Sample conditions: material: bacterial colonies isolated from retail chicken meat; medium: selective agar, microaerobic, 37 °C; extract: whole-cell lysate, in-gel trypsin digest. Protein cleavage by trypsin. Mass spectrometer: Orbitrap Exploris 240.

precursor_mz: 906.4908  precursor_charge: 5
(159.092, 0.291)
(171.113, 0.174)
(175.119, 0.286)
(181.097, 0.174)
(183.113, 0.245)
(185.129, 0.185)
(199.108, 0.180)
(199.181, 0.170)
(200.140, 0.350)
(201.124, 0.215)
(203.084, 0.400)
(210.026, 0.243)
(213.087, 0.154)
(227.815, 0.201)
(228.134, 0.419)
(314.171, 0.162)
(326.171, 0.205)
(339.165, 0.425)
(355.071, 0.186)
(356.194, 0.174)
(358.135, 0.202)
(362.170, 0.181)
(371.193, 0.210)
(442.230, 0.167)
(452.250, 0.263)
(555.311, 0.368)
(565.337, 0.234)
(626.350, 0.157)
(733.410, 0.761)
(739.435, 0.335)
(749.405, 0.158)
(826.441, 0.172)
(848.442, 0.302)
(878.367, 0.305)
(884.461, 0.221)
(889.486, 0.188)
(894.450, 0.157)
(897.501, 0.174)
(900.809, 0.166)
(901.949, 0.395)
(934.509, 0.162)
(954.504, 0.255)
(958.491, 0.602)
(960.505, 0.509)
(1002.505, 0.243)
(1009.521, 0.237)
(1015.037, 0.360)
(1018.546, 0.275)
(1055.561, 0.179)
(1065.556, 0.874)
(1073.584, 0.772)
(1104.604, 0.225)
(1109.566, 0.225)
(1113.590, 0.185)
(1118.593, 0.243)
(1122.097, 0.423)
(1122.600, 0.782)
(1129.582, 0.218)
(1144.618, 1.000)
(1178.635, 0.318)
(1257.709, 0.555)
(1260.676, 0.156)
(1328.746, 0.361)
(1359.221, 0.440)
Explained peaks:
200.140	a2
228.134	b2
326.171	internal-PDI
339.165	b3-NH3
356.194	b3
362.170	internal-PTY
371.193	internal-TATP
452.250	b4-NH3
565.337	b5-NH3
733.410	y7
848.442	y8
897.501	b16-H2O²⁺
901.949	y16²⁺
954.504	b8-H2O
958.491	y17²⁺
1015.037	y18²⁺
1018.546	y10
1065.556	y19²⁺
1113.590	y20-NH3²⁺
1122.097	y20²⁺
1122.600	y20²⁺ 13C
1129.582	y11-NH3
1178.635	y21²⁺
1359.221	y24²⁺
Shortlist:
#1 QVQLIQDFKPDIITATPTYLLTILDEFHKQGIDPTSTSLK, probability 90%
Modifications: none | Molecular formula: C207H331N49O64 | Calculated mass: 4527.4152 Da | Share of listed intensity explained: 45% | Bonds covered: 12 of 39 | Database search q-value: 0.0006 | Precursor neutral mass: 4527.418 Da | Order not fixed by the main ion series: Q1-V2, L4-T16, P17-Y19, D25-Q30, G31-I32, P34-K40